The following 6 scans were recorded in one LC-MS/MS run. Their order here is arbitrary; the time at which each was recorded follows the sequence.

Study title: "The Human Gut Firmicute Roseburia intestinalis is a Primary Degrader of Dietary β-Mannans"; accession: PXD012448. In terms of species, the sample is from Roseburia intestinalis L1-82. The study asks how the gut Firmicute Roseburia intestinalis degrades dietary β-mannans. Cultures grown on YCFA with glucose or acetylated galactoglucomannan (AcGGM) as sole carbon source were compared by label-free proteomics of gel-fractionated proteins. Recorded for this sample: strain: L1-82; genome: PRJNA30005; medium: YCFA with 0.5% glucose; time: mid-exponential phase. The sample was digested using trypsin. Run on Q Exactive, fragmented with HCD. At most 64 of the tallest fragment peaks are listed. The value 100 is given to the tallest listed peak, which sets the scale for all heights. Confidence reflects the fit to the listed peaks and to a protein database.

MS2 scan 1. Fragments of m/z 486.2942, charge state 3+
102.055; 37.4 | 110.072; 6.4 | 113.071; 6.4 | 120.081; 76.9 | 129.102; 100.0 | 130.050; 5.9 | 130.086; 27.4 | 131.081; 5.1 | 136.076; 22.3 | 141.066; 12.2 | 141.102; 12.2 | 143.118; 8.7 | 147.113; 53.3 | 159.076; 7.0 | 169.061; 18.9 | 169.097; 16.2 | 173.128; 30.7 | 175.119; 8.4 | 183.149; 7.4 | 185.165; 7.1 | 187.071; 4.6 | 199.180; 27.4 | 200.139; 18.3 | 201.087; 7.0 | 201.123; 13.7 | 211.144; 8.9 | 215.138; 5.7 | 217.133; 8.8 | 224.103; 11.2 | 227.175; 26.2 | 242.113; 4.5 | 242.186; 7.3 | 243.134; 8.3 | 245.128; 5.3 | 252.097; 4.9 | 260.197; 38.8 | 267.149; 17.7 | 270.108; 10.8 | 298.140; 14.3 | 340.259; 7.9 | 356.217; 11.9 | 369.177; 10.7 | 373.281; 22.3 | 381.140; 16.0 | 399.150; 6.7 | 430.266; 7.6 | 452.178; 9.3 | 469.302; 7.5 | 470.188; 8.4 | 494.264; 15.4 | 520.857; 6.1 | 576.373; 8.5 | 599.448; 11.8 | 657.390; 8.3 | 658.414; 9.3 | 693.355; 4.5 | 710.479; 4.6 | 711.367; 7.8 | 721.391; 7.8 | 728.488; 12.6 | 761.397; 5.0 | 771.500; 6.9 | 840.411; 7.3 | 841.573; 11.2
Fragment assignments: {"147.11": "y1+", "260.20": "y2+", "373.28": "y3+", "599.45": "y5+", "728.49": "y6+", "841.57": "y7+", "520.86": "y9++", "187.07": "b2+", "129.10": "y1-H2O+", "130.09": "y1-NH3+", "242.19": "y2-H2O+", "710.48": "y6-H2O+", "576.37": "y10-H2O++", "169.06": "b2-H2O+", "270.11": "b3-H2O+", "399.15": "b4-H2O+", "470.19": "b5-H2O+", "711.37": "b7-H2O+", "840.41": "b8-H2O+", "102.06": "a1+", "159.08": "a2+", "340.26": "ILL internal", "356.22": "IEI internal", "469.30": "IEIL internal"}
First choice: EGTEAKIEILLLK
Estimated probability: 99%
tR = 37.6 min

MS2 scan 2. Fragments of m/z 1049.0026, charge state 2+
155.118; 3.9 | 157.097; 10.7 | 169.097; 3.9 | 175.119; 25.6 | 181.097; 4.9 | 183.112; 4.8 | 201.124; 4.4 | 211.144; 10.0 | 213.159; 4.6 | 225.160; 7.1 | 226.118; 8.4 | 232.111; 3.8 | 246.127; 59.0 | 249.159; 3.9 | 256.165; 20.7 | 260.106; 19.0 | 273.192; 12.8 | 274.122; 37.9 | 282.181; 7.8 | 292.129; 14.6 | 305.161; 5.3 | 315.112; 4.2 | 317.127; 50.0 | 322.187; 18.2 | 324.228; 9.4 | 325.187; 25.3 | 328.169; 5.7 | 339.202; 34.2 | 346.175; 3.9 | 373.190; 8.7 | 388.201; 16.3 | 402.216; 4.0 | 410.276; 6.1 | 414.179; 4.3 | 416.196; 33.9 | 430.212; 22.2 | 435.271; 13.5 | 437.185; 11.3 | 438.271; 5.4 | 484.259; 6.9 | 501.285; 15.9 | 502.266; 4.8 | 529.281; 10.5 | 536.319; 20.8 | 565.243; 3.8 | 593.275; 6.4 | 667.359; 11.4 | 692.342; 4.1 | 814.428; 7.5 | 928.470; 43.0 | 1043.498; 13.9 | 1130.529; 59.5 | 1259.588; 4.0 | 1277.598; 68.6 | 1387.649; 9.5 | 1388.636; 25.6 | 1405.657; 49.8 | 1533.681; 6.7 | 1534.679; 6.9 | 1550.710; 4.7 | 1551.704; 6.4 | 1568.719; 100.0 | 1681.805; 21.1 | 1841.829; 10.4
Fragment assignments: {"175.12": "y1+", "322.19": "y2+", "435.27": "y3+", "536.32": "y4+", "667.36": "y5+", "814.43": "y6+", "928.47": "y7+", "1043.50": "y8+", "1130.53": "y9+", "1277.60": "y10+", "1405.66": "y11+", "1568.72": "y12+", "1681.81": "y13+", "1841.83": "y14+", "157.10": "b2+", "256.17": "b3+", "416.20": "b4+", "529.28": "b5+", "692.34": "b6+", "305.16": "y2-NH3+", "1259.59": "y10-H2O+", "1387.65": "y11-H2O+", "1388.64": "y11-NH3+", "1550.71": "y12-H2O+", "1551.70": "y12-NH3+", "388.20": "a4+", "501.29": "a5+", "232.11": "VC[Carbamidomethyl]-CO internal", "246.13": "C[Carbamidomethyl]I-CO internal", "260.11": "VC[Carbamidomethyl] internal", "274.12": "C[Carbamidomethyl]I internal", "292.13": "YQ internal", "317.13": "GVC[Carbamidomethyl] internal", "373.19": "VC[Carbamidomethyl]I internal", "430.21": "GVC[Carbamidomethyl]I internal", "437.19": "C[Carbamidomethyl]IY internal", "565.24": "C[Carbamidomethyl]IYQ internal"}
First choice: VGVC[Carbamidomethyl]IYQFSDNFMTLFR
Estimated probability: 99%
tR = 66.9 min

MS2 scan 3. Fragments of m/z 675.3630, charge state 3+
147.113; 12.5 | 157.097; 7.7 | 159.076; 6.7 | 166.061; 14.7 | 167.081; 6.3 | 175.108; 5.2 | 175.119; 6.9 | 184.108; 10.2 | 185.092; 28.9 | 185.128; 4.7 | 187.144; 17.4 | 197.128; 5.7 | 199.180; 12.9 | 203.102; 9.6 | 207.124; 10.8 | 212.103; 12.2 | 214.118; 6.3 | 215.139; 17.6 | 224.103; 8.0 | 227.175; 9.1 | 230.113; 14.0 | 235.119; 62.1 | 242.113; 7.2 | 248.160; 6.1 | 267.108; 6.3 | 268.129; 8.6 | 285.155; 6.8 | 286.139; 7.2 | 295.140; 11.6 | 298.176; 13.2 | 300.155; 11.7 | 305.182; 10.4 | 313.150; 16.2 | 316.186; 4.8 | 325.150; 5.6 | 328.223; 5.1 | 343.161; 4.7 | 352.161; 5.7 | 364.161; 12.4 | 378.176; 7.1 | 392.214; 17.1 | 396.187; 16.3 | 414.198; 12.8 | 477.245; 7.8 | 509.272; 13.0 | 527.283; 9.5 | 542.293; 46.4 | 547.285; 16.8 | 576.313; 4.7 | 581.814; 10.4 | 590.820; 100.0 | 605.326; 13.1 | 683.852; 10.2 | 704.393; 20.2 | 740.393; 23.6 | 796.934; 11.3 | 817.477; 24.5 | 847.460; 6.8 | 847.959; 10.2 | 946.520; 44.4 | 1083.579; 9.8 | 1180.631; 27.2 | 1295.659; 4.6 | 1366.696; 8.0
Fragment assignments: {"147.11": "y1+", "248.16": "y2+", "305.18": "y3+", "392.21": "y4+", "605.33": "y6+", "704.39": "y7+", "817.48": "y8+", "946.52": "y9+", "1083.58": "y10+", "542.29": "y10++", "1180.63": "y11+", "590.82": "y11++", "1295.66": "y12+", "1366.70": "y13+", "683.85": "y13++", "740.39": "y14++", "796.93": "y15++", "847.46": "y16++", "230.11": "b3+", "581.81": "y11-H2O++", "212.10": "b3-H2O+", "313.15": "b4-H2O+", "414.20": "b5-H2O+", "527.28": "b6-H2O+", "159.08": "GT internal", "175.11": "TT-CO internal", "185.09": "TT-H2O internal", "185.13": "IA internal", "187.14": "TI-CO internal", "197.13": "TI-H2O internal", "199.18": "II-CO internal", "203.10": "TT internal", "207.12": "PH-CO internal", "214.12": "VN internal", "215.14": "TI internal", "227.18": "II internal", "235.12": "PH internal", "267.11": "HE internal", "298.18": "TTI-H2O internal", "300.16": "IAD internal", "316.19": "TTI internal", "328.22": "TII internal", "364.16": "PHE internal", "477.25": "PHEI internal", "576.31": "PHEIV internal", "847.96": "y16++ isotope"}
First choice: AGTTTIIADPHEIVNVSGTK
Estimated probability: 99%
tR = 30.9 min

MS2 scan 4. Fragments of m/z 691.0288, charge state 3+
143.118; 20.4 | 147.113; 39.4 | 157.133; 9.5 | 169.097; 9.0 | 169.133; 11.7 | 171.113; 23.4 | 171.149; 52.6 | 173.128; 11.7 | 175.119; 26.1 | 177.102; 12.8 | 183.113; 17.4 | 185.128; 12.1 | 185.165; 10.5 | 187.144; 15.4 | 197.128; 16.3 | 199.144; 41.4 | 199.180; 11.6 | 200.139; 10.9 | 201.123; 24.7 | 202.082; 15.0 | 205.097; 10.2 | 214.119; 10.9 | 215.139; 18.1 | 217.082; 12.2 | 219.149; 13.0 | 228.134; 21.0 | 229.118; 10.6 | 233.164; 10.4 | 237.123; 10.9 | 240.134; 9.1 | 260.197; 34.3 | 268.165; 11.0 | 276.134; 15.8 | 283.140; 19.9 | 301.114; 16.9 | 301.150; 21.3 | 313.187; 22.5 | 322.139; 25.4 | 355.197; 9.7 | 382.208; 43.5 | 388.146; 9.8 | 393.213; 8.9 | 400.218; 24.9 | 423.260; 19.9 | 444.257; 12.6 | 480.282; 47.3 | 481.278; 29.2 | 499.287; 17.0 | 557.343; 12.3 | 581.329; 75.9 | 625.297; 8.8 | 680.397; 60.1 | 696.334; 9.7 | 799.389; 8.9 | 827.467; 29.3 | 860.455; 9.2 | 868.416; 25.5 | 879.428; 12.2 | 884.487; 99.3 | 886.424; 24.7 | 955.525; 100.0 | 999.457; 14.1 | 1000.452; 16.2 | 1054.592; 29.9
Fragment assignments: {"147.11": "y1+", "260.20": "y2+", "423.26": "y3+", "480.28": "y4+", "581.33": "y5+", "680.40": "y6+", "827.47": "y7+", "884.49": "y8+", "955.53": "y9+", "1054.59": "y10+", "199.14": "b2+", "313.19": "b3+", "400.22": "b4+", "499.29": "b5+", "799.39": "b9+", "886.42": "b10+", "382.21": "b4-H2O+", "481.28": "b5-H2O+", "868.42": "b10-H2O+", "999.46": "b11-H2O+", "171.15": "a2+", "143.12": "VA-CO internal", "171.11": "VA internal", "173.13": "VT-CO internal", "177.10": "GF-CO internal", "183.11": "VT-H2O internal", "201.12": "VT internal", "202.08": "NS internal", "205.10": "GF internal", "214.12": "VN internal", "228.13": "VGA internal", "276.13": "AGF internal", "283.14": "VNS-H2O internal", "301.11": "GAGD internal", "301.15": "VNS internal", "322.14": "TGY internal", "1000.45": "b11-H2O+ isotope"}
First choice: VVNSVGAGDSMVAGFVTGYLK
Estimated probability: 99%
tR = 53.0 min

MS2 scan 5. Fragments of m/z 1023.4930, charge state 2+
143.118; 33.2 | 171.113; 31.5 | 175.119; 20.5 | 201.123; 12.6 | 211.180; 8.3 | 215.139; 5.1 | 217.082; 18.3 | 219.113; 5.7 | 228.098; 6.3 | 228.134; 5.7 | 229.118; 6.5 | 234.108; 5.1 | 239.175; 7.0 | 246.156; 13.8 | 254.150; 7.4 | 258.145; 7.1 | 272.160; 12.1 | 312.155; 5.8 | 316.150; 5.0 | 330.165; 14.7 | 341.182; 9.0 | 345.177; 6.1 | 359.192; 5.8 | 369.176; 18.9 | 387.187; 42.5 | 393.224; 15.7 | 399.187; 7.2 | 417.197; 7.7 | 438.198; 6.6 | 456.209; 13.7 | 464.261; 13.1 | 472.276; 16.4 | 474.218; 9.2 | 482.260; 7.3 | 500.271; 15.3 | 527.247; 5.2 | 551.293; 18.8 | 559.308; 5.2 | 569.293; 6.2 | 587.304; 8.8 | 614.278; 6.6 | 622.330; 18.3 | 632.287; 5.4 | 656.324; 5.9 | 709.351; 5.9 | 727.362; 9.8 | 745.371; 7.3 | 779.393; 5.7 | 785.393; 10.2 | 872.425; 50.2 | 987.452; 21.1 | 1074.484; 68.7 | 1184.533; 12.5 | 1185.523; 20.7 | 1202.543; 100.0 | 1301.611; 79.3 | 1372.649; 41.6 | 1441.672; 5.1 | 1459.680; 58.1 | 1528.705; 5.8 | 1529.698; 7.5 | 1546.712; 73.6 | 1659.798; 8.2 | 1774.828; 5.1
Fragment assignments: {"175.12": "y1+", "246.16": "y2+", "393.22": "y3+", "464.26": "y4+", "551.29": "y5+", "622.33": "y6+", "785.39": "y7+", "872.43": "y8+", "987.45": "y9+", "1074.48": "y10+", "1202.54": "y11+", "1301.61": "y12+", "1372.65": "y13+", "1459.68": "y14+", "1546.71": "y15+", "1659.80": "y16+", "1774.83": "y17+", "171.11": "b2+", "272.16": "b3+", "387.19": "b4+", "500.27": "b5+", "587.30": "b6+", "745.37": "b8+", "1184.53": "y11-H2O+", "1185.52": "y11-NH3+", "1441.67": "y14-H2O+", "1528.71": "y15-H2O+", "1529.70": "y15-NH3+", "254.15": "b3-H2O+", "369.18": "b4-H2O+", "482.26": "b5-H2O+", "569.29": "b6-H2O+", "656.32": "b7-H2O+", "727.36": "b8-H2O+", "143.12": "a2+", "359.19": "a4+", "472.28": "a5+", "559.31": "a6+", "201.12": "LS internal", "215.14": "IT internal", "217.08": "TD internal", "219.11": "AF internal", "228.13": "VQ internal", "229.12": "DL internal", "258.15": "SAV internal", "312.16": "ITD-H2O internal", "316.15": "DLS internal", "330.17": "ITD internal", "345.18": "SSAV internal", "417.20": "TDLS internal"}
First choice: GITDLSSAVQSDSYASAFAR
Estimated probability: 99%
tR = 44.6 min

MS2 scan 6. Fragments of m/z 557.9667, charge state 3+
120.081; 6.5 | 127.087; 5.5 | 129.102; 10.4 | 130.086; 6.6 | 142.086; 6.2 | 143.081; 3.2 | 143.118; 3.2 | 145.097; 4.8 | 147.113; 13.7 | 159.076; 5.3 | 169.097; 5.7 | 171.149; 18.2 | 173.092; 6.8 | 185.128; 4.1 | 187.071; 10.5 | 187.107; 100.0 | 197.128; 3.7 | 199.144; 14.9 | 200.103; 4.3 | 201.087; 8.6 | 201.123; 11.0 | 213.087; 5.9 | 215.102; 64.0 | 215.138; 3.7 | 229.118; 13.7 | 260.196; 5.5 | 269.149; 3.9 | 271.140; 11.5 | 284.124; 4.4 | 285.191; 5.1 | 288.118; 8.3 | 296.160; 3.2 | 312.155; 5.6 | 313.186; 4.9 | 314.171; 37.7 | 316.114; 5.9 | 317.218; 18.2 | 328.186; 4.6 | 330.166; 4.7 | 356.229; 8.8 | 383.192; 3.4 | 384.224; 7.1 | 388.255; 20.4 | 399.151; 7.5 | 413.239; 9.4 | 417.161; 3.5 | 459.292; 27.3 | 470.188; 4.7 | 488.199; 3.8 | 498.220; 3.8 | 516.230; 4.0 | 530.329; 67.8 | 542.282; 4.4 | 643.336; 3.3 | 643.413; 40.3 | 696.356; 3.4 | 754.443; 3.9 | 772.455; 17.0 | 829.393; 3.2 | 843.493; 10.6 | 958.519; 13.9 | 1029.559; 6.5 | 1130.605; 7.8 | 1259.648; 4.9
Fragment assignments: {"147.11": "y1+", "260.20": "y2+", "317.22": "y3+", "388.26": "y4+", "459.29": "y5+", "530.33": "y6+", "643.41": "y7+", "772.46": "y8+", "843.49": "y9+", "958.52": "y10+", "1029.56": "y11+", "1130.61": "y12+", "1259.65": "y13+", "215.10": "b2+", "314.17": "b3+", "413.24": "b4+", "542.28": "b5+", "643.34": "b6+", "829.39": "b8+", "129.10": "y1-H2O+", "130.09": "y1-NH3+", "754.44": "y8-H2O+", "296.16": "b3-H2O+", "696.36": "b7-H2O+", "187.11": "a2+", "143.08": "AA internal", "145.10": "TA-CO internal", "159.08": "AD-CO internal", "171.15": "VV-CO internal", "173.09": "TA internal", "185.13": "IA internal", "187.07": "AD internal", "199.14": "VV internal", "200.10": "AAG internal", "201.09": "AE internal", "201.12": "VE-CO internal", "229.12": "VE internal", "271.14": "AAAG internal", "288.12": "TAD internal", "312.16": "VET-H2O internal", "313.19": "AAGI internal", "316.11": "DAE internal", "328.19": "VVE internal", "330.17": "VET internal", "417.16": "ETAD internal"}
First choice: DVVVETADAEIAAAGIK
Estimated probability: 99%
tR = 45.5 min